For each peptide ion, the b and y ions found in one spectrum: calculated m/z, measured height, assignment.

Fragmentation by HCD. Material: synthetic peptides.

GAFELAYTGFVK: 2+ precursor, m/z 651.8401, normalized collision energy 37
1174.614 [28] (y10+)
1027.546 [224] (y9+)
898.503 [597] (y8+)
785.419 [1000] (y7+)
714.382 [780] (y6+)
551.319 [863] (y5+)
518.261 [38] (b5+)
450.271 [803] (y4+)
405.177 [210] (b4+)
393.250 [357] (y3+)
357.695 [7] (y6++)
276.134 [918] (b3+)
246.181 [698] (y2+)
147.113 [454] (y1+)
129.066 [178] (b2+)

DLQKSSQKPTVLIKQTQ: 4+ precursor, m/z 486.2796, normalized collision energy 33
915.489 [74] (b8+)
857.497 [53] (y15++)
787.394 [154] (b7+)
730.446 [108] (y6+)
729.420 [79] (y13++)
719.917 [58] (b13++)
663.375 [103] (b12++)
659.336 [58] (b6+)
617.362 [371] (y5+)
606.833 [176] (b11++)
599.347 [204] (b16+++)
572.000 [36] (y15+++)
565.665 [31] (b15+++)
557.299 [132] (b10++)
504.278 [596] (y4+)
486.616 [71] (y13+++)
485.272 [93] (b4+)
376.183 [78] (y3+)
365.727 [51] (y6++)
357.177 [164] (b3+)
309.184 [53] (y5++)
248.124 [94] (y2+)
243.140 [28] (b4++)
229.118 [414] (b2+)
147.076 [1000] (y1+)

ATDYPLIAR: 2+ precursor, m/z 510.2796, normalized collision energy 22
948.515 [11] (y8+)
847.467 [443] (y7+)
845.440 [3] (b8+)
774.403 [11] (b7+)
732.440 [189] (y6+)
661.319 [8] (b6+)
569.377 [1000] (y5+)
548.235 [11] (b5+)
474.761 [71] (y8++)
472.324 [45] (y4+)
451.182 [134] (b4+)
424.237 [9] (y7++)
366.724 [60] (y6++)
359.240 [28] (y3+)
288.119 [284] (b3+)
285.192 [108] (y5++)
246.156 [58] (y2+)
175.119 [17] (y1+)
173.092 [268] (b2+)